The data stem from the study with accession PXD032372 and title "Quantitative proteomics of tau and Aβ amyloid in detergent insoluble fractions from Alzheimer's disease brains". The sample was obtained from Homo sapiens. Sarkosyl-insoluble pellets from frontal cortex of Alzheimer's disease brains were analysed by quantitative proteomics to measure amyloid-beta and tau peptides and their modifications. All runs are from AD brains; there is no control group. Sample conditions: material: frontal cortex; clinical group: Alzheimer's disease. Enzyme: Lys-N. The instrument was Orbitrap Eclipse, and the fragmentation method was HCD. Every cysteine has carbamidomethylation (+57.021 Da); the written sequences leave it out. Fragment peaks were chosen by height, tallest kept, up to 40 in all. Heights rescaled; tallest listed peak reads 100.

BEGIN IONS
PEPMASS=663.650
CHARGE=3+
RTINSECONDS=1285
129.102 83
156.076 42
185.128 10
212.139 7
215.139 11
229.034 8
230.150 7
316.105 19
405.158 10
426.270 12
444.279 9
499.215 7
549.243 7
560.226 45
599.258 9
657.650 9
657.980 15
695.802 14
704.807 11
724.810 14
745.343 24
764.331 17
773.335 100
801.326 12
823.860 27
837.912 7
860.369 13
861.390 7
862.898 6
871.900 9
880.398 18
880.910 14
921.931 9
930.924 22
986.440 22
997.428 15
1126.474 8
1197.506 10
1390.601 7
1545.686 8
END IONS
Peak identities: 156.076 = y1 +H | 316.105 = y2 +C | 560.226 = y4 +PF | 745.343 = y6 +GK | 860.369 = y7 +D | 997.428 = y8 +H | 499.215 = y8^2 | 1126.474 = y9 +E | 1197.506 = y10 +A | 599.258 = y10^2 | 724.810 = y13^2 +GGH | 773.335 = y14^2 +P | 823.860 = y15^2 +T | 880.398 = y16^2 +L | 930.924 = y17^2 +T | 230.150 = b2 +KT | 444.279 = b4 +LT | 764.331 = y14-H2O^2 | 212.139 = b2-H2O | 426.270 = b4-H2O | 657.650 = prec-H2O^3 | 657.980 = prec-NH3^3 | 215.139 = internal TL | 405.158 = internal PFC | 549.243 = internal PGGHAE
Ranking:
1) KTLTPGGHAEHDGKPFCH: very strong, 99%
PTMs: only the fixed ones | Share of listed intensity explained: 68% | Species: Homo sapiens | Neutral mass: 1987.928 Da | Order not shown by the fragments: G6-H8, G13-K14, P15-F16